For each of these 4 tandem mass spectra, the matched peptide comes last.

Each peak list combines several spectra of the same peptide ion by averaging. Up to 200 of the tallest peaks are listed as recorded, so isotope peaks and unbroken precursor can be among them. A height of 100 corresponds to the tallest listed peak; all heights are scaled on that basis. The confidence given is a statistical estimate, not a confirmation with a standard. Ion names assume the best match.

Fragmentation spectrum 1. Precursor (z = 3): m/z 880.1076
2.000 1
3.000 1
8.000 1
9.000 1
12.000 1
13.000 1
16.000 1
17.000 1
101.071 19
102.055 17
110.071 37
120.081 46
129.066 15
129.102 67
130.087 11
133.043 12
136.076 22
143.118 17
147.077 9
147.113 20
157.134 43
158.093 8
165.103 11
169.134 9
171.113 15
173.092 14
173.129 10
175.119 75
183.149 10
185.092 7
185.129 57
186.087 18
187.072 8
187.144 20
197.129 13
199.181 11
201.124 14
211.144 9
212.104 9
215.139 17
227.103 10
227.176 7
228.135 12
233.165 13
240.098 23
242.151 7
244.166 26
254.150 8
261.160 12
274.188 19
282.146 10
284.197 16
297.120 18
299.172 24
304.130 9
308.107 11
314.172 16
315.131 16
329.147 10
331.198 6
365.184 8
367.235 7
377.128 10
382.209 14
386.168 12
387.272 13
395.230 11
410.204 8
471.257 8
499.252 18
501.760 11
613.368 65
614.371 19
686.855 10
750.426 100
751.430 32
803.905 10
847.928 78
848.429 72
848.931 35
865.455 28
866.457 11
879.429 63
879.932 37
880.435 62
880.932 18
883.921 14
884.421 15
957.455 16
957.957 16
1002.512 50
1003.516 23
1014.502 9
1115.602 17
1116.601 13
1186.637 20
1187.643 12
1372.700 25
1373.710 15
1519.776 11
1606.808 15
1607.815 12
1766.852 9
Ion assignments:
175.119,y(1) +R
274.188,y(2) +V
387.272,y(3) +L
613.368,y(5) +PE
750.426,y(6) +H
865.455,y(7) +D
1002.512,y(8) +H
501.760,y(8)^2
1115.602,y(9) +I
1186.637,y(10) +A
1372.700,y(12) +GE
686.855,y(12)^2
1519.776,y(13) +F
1606.808,y(14) +S
803.905,y(14)^2
883.921,y(15)^2 +C(cam)
957.455,y(16)^2 +F
185.129,b(2) +LA
314.172,b(3) +E
499.252,b(5) +QG
158.093,y(1)-17
1014.502,b(9)-18
157.134,a(2)
471.257,a(5)
143.118,GI-28 internal
171.113,GI internal
186.087,QG internal
187.072,GE internal
199.181,II-28 internal
227.103,PE internal
227.176,II internal
233.165,IF-28 internal
261.160,IF internal
284.197,GII internal
297.120,EQG-18 internal
299.172,QGI internal
308.107,FC(cam) internal
315.131,EQG internal
329.147,AEQ internal
386.168,AEQG internal
101.071,immonium Q
102.055,immonium E
110.071,immonium H
120.081,immonium F
133.043,immonium C(cam)
614.371,y(5) 13C
751.430,y(6) 13C
866.457,y(7) 13C
884.421,y(15)^2 13C
957.957,y(16)^2 13C
1003.516,y(8) 13C
1116.601,y(9) 13C
1187.643,y(10) 13C
1373.710,y(12) 13C
1607.815,y(14) 13C
Ranked matches:
* LAEQGIIFC(cam)SFGEAIHDHPELVR	99%
Elemental formula: C118H180N32O35S
Calculated monoisotopic mass: 2637.3010 Da
Protein's organism: Escherichia coli

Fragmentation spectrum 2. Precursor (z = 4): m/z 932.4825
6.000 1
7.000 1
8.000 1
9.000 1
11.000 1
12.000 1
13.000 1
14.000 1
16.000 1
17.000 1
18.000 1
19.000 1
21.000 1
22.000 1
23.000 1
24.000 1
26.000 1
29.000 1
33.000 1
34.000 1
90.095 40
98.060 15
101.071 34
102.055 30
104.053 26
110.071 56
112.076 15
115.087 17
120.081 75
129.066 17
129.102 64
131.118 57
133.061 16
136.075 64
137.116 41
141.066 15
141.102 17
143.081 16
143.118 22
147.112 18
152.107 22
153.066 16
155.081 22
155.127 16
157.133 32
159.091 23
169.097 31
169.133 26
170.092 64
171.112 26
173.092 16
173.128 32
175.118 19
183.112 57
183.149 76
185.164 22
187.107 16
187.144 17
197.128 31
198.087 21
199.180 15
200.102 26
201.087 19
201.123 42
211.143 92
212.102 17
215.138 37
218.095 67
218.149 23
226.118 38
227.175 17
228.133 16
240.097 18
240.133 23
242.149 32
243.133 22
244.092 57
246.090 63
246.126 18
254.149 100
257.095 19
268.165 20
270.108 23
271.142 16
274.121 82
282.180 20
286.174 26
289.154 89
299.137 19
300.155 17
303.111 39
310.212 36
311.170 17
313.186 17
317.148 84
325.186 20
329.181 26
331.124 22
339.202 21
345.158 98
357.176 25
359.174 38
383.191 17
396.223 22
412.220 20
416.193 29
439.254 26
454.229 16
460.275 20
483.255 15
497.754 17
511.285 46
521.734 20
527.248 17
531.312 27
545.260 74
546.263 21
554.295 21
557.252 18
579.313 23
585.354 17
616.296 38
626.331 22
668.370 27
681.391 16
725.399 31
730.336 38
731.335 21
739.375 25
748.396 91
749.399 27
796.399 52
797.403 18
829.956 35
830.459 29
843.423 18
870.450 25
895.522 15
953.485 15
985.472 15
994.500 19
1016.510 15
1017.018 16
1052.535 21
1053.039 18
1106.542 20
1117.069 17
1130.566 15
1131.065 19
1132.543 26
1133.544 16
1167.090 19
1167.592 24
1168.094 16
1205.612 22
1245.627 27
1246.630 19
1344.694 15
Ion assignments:
147.112,y(1) +K
218.149,y(2) +A
460.275,y(4) +LE
531.312,y(5) +A
668.370,y(6) +H
870.450,y(8) +AM
985.472,y(9) +D
1132.543,y(10) +F
1245.627,y(11) +I
1344.694,y(12) +V
1130.566,y(22)^2
274.121,b(2) +LC(cam)
345.158,b(3) +A
416.193,b(4) +A
626.331,b(6) +PL
725.399,b(7) +V
129.102,y(1)-18
201.123,y(2)-17
329.181,y(3)-18
994.500,b(10)-18
246.126,a(2)
240.133,AAP internal
244.092,GAD internal
268.165,TLA-18 internal
282.180,APL internal
286.174,TLA internal
300.155,ADI internal
303.111,C(cam)AA internal
310.212,PLV internal
317.148,SAAS internal
331.124,SGAD internal
357.176,GADI internal
439.254,PLVE internal
102.055,immonium E
104.053,immonium M
110.071,immonium H
120.081,immonium F
1131.065,y(22)^2 13C
1133.544,y(10) 13C
1246.630,y(11) 13C
Ranked matches:
* LC(cam)AAPLVEGTLAATVSAASGADIDKVIFDAMHALEAK	90%
Elemental formula: C163H268N42O53S2
Calculated monoisotopic mass: 3725.9008 Da
Protein's organism: Escherichia coli

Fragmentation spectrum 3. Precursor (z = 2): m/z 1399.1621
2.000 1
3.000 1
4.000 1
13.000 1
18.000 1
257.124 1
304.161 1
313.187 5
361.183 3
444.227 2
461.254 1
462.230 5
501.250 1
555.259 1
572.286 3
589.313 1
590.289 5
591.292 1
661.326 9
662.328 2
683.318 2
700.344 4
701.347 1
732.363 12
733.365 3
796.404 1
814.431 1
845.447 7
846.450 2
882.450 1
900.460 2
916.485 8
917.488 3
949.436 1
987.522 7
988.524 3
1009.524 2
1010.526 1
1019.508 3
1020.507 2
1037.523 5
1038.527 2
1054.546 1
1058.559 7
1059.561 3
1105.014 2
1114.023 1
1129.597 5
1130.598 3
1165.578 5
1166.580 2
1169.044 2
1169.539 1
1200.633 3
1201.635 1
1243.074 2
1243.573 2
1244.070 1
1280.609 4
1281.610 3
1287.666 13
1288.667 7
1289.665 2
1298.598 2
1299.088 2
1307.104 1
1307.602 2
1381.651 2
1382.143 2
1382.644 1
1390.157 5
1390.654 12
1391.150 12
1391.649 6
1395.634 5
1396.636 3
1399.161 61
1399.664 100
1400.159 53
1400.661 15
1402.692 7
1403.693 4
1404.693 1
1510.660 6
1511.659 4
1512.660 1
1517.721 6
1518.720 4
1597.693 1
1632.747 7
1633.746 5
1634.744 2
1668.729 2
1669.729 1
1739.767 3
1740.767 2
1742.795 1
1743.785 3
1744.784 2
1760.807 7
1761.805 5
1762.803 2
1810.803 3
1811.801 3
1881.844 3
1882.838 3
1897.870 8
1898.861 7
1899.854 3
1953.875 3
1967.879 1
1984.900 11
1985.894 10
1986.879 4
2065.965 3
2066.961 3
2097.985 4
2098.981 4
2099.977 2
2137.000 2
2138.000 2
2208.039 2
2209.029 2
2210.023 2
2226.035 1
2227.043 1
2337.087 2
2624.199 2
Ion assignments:
304.161,y(2) +ER
361.183,y(3) +G
462.230,y(4) +T
590.289,y(5) +Q
661.326,y(6) +A
732.363,y(7) +A
845.447,y(8) +L
916.485,y(9) +A
987.522,y(10) +A
1058.559,y(11) +A
1129.597,y(12) +A
1200.633,y(13) +A
1287.666,y(14) +S
1402.692,y(15) +D
1517.721,y(16) +D
1632.747,y(17) +D
1760.807,y(18) +Q
1897.870,y(19) +H
949.436,y(19)^2
1984.900,y(20) +S
2097.985,y(21) +L
2226.035,y(22) +Q
1243.074,y(24)^2 +MQ
1307.104,y(25)^2 +Q
313.187,b(3) +LAQ
444.227,b(4) +M
572.286,b(5) +Q
700.344,b(6) +Q
900.460,b(8) +LS
1037.523,b(9) +H
1165.578,b(10) +Q
1280.609,b(11) +D
1395.634,b(12) +D
1510.660,b(13) +D
1597.693,b(14) +S
1668.729,b(15) +A
1739.767,b(16) +A
1810.803,b(17) +A
1881.844,b(18) +A
2065.965,b(20) +AL
2137.000,b(21) +A
2208.039,b(22) +A
1742.795,y(18)-18
1743.785,y(18)-17
1967.879,y(20)-17
1105.014,y(22)-17^2
2337.087,y(23)-17
1169.044,y(23)-17^2
1298.598,y(25)-17^2
555.259,b(5)-17
683.318,b(6)-17
796.404,b(7)-17
882.450,b(8)-18
1019.508,b(9)-18
1009.524,a(9)
1390.157,precursor-18^2
1390.654,precursor-17^2
1399.161,precursor^2
257.124,QQ internal
501.250,MQQL internal
591.292,y(5) 13C
662.328,y(6) 13C
701.347,b(6) 13C
733.365,y(7) 13C
846.450,y(8) 13C
917.488,y(9) 13C
988.524,y(10) 13C
1010.526,a(9) 13C
1020.507,b(9)-18 13C
1038.527,b(9) 13C
1059.561,y(11) 13C
1130.598,y(12) 13C
1166.580,b(10) 13C
1169.539,y(23)-17^2 13C
1201.635,y(13) 13C
1243.573,y(24)^2 13C
1244.070,y(24)^2 13C2
1281.610,b(11) 13C
1288.667,y(14) 13C
1289.665,y(14) 13C2
1299.088,y(25)-17^2 13C
1307.602,y(25)^2 13C
1391.150,precursor-17^2 13C
1391.649,precursor-17^2 13C2
1396.636,b(12) 13C
1399.664,precursor^2 13C
1400.159,precursor^2 13C2
1400.661,precursor^2 13C3
1403.693,y(15) 13C
1404.693,y(15) 13C2
1511.659,b(13) 13C
1512.660,b(13) 13C2
1518.720,y(16) 13C
1633.746,y(17) 13C
1634.744,y(17) 13C2
1669.729,b(15) 13C
1740.767,b(16) 13C
1744.784,y(18)-17 13C
1761.805,y(18) 13C
1762.803,y(18) 13C2
1811.801,b(17) 13C
1882.838,b(18) 13C
1898.861,y(19) 13C
1899.854,y(19) 13C2
1985.894,y(20) 13C
1986.879,y(20) 13C2
2066.961,b(20) 13C
2098.981,y(21) 13C
2099.977,y(21) 13C2
2138.000,b(21) 13C
2209.029,b(22) 13C
2210.023,b(22) 13C2
2227.043,y(22) 13C
Ranked matches:
* LAQMQQLSHQDDDSAAAAALAAQTGER	99%
Elemental formula: C113H185N37O44S
Calculated monoisotopic mass: 2796.3097 Da
Protein's organism: Escherichia coli

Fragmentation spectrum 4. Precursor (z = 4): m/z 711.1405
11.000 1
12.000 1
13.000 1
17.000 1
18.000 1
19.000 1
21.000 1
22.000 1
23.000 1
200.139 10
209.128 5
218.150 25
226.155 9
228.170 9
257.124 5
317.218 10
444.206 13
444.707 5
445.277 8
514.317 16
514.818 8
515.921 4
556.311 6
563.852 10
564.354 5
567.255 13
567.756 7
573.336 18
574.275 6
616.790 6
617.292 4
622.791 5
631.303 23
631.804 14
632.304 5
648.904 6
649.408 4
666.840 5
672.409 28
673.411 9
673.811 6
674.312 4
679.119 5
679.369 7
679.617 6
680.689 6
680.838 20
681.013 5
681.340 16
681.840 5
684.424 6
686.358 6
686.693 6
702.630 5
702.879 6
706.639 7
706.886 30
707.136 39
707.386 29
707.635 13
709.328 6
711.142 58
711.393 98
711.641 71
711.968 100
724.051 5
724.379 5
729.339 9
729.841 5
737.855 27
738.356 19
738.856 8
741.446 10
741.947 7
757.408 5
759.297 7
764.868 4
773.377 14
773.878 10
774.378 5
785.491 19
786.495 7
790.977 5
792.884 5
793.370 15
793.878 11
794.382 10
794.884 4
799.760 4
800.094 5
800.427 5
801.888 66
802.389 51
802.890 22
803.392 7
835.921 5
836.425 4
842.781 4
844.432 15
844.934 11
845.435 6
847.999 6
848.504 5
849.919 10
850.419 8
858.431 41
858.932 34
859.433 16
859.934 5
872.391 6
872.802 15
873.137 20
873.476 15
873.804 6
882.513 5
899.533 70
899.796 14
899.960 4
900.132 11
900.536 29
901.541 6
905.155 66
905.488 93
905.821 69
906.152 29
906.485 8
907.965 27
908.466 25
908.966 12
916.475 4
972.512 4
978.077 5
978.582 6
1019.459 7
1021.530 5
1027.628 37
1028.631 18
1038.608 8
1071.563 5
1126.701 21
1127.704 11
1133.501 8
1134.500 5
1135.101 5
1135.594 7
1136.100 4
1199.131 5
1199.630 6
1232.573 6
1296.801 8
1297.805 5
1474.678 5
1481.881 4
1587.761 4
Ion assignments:
218.150,y(2) +AK
317.218,y(3) +V
445.277,y(4) +Q
573.336,y(5) +Q
672.409,y(6) +V
785.491,y(7) +L
899.533,y(8) +N
1027.628,y(9) +K
514.317,y(9)^2
1126.701,y(10) +V
563.852,y(10)^2
1296.801,y(12) +GI
648.904,y(12)^2
684.424,y(13)^2 +A
1481.881,y(14) +N
741.446,y(14)^2
790.977,y(15)^2 +V
847.999,y(16)^2 +N
978.077,y(18)^2 +LF
872.802,y(24)^3
905.155,y(25)^3 +P
679.119,y(25)^4
226.155,b(2) +KP
444.206,b(8)^2
631.303,b(11)^2 +LFN
680.838,b(12)^2 +V
737.855,b(13)^2 +N
773.377,b(14)^2 +A
515.921,b(14)^3
801.888,b(15)^2 +G
858.431,b(16)^2 +I
907.965,b(17)^2 +V
686.358,b(19)^3 +KN
724.051,b(20)^3 +L
1135.101,b(21)^2 +V
1199.131,b(22)^2 +Q
799.760,b(22)^3
200.139,y(2)-18
556.311,y(5)-17
209.128,b(2)-17
622.791,b(11)-17^2
764.868,b(14)-17^2
792.884,b(15)-18^2
793.370,b(15)-17^2
849.919,b(16)-17^2
706.639,precursor-18^4
706.886,precursor-17^4
711.142,precursor^4
228.170,VK internal
257.124,QQ internal
444.707,b(8)^2 13C
514.818,y(9)^2 13C
564.354,y(10)^2 13C
631.804,b(11)^2 13C
632.304,b(11)^2 13C2
649.408,y(12)^2 13C
673.411,y(6) 13C
679.369,y(25)^4 13C
679.617,y(25)^4 13C2
681.340,b(12)^2 13C
681.840,b(12)^2 13C2
686.693,b(19)^3 13C
707.136,precursor-17^4 13C
707.386,precursor-17^4 13C2
707.635,precursor-17^4 13C3
711.393,precursor^4 13C
711.641,precursor^4 13C2
724.379,b(20)^3 13C
738.356,b(13)^2 13C
738.856,b(13)^2 13C2
741.947,y(14)^2 13C
773.878,b(14)^2 13C
774.378,b(14)^2 13C2
786.495,y(7) 13C
793.878,b(15)-17^2 13C
794.382,b(15)-17^2 13C2
794.884,b(15)-17^2 13C3
800.094,b(22)^3 13C
800.427,b(22)^3 13C2
802.389,b(15)^2 13C
802.890,b(15)^2 13C2
803.392,b(15)^2 13C3
848.504,y(16)^2 13C
850.419,b(16)-17^2 13C
858.932,b(16)^2 13C
859.433,b(16)^2 13C2
859.934,b(16)^2 13C3
873.137,y(24)^3 13C
873.476,y(24)^3 13C2
873.804,y(24)^3 13C3
905.488,y(25)^3 13C
905.821,y(25)^3 13C2
906.152,y(25)^3 13C3
908.466,b(17)^2 13C
908.966,b(17)^2 13C2
978.582,y(18)^2 13C
1028.631,y(9) 13C
1127.704,y(10) 13C
1135.594,b(21)^2 13C
1136.100,b(21)^2 13C2
1199.630,b(22)^2 13C
1297.805,y(12) 13C
Ranked matches:
* KPGMDRSDLFNVNAGIVKNLVQQVAK	99%
Elemental formula: C124H209N37O37S
Calculated monoisotopic mass: 2840.5331 Da
Protein's organism: Escherichia coli

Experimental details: Species of origin: Escherichia coli. Precursor fragmentation: HCD.